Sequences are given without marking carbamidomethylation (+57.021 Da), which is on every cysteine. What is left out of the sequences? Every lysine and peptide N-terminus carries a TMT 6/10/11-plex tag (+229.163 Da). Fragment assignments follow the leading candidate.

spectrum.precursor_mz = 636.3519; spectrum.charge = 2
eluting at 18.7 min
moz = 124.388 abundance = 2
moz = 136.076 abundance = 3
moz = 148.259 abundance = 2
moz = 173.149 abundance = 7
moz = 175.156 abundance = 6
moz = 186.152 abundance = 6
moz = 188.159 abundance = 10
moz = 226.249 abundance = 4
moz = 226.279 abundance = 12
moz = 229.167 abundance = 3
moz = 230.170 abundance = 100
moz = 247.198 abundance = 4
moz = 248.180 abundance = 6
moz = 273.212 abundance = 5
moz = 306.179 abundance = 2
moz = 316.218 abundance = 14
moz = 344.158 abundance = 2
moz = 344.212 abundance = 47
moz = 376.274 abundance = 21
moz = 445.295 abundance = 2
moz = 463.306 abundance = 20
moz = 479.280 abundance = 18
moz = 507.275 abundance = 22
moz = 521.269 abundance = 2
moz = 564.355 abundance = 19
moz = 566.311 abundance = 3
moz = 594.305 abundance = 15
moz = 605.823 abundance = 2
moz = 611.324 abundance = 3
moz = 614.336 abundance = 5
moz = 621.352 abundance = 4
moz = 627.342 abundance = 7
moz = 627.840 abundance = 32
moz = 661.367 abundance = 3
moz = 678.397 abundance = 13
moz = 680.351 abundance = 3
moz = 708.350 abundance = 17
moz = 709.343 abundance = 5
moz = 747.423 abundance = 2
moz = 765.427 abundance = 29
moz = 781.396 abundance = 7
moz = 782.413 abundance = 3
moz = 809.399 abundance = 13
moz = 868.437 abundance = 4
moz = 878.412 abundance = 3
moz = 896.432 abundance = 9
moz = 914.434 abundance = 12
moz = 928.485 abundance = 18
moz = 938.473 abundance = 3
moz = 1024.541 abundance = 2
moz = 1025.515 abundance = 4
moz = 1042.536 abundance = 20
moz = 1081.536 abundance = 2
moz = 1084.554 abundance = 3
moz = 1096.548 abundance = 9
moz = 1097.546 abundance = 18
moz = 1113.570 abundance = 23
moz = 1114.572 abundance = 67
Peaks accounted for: 376.274 = y1+ +K, 463.306 = y2+ +S, 564.355 = y3+ +T, 678.397 = y4+ +N, 765.427 = y5+ +S, 928.485 = y6+ +Y, 344.212 = b1+ +N, 507.275 = b2+ +Y, 594.305 = b3+ +S, 708.350 = b4+ +N, 809.399 = b5+ +T, 896.432 = b6+ +S, 445.295 = y2-H2O+, 661.367 = y4-NH3+, 747.423 = y5-H2O+, 878.412 = b6-H2O+, 316.218 = a1+, 479.280 = a2+, 566.311 = a3+, 680.351 = a4+, 868.437 = a6+, 627.342 = parent-H2O++, 627.840 = parent-NH3++, 136.076 = Y immonium, 230.170 = whole tag
First choice: NYSNTSK (99%)
Elemental formula: C49[13C]8H92N12[15N]2O18
Calculated monoisotopic mass: 1270.6923 Da
Precursor mass error: -2.4 ppm
Cleavages seen: 6 of 6
Species: Homo sapiens

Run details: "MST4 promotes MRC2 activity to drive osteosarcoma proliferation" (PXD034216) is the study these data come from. Sample organism: Homo sapiens. Enzymatic digestion was performed using trypsin. Measured on Orbitrap Fusion (HCD).